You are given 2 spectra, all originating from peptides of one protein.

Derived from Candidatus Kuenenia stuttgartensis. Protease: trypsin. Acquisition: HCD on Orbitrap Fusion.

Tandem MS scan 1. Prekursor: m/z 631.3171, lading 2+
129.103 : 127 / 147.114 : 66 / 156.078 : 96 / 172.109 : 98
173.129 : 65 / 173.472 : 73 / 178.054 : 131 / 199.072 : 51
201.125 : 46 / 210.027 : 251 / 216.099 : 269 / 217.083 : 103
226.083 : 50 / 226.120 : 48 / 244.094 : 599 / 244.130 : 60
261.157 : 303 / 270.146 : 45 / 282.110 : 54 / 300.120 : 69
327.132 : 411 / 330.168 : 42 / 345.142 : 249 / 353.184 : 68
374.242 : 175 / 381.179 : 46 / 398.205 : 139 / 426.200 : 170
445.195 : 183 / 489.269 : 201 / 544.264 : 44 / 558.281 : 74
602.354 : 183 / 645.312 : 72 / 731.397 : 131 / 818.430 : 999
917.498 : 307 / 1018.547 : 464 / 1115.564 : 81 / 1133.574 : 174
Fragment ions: 147.114 y1 +K, 261.157 y2 +N, 374.242 y3 +I, 489.269 y4 +D, 602.354 y5 +L, 731.397 y6 +E, 818.430 y7 +S, 917.498 y8 +V, 1018.547 y9 +T, 1133.574 y10 +D, 244.094 b2 +(cam)-AD, 345.142 b3 +T, 129.103 y1-H2O, 244.130 y2-NH3, 1115.564 y10-H2O, 558.281 y10-H2O++, 226.083 b2-H2O, 327.132 b3-H2O, 426.200 b4-H2O, 216.099 a2, 173.129 TV-CO internal, 199.072 DT-H2O internal, 201.125 TV internal, 217.083 DT internal, 330.168 SEL internal, 445.195 SELD internal
What it could be:
#1 (cam)-ADTVSELDINK, probability 85%

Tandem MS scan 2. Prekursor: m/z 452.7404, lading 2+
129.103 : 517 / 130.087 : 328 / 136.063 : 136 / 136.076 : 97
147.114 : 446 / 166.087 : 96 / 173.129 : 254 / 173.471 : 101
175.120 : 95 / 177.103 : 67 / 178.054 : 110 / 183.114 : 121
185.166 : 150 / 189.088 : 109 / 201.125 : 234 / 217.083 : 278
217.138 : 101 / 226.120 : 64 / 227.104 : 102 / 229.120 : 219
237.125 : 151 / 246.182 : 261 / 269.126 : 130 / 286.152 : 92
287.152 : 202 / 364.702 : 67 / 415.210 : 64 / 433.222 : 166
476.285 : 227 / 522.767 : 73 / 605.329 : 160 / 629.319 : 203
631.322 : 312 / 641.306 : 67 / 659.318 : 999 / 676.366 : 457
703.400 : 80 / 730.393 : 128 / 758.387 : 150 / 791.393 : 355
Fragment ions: 175.120 y1 +R, 476.285 y4 +TIS, 605.329 y5 +E, 676.366 y6 +A, 791.393 y7 +D, 229.120 b2 +LD, 201.125 a2
What it could be:
#1 LDAETISR, probability 99%

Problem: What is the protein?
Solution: RNA polymerase alpha subunit C-terminal domain-containing protein (KsCSTR_05280, Q1Q053, Kuenenia stuttgartiensis).

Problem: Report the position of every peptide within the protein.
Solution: ADTVSELDINK (2-12), LDAETISR (14-21).

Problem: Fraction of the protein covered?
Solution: The coverage comes to 19 of 380 residues, or 5%.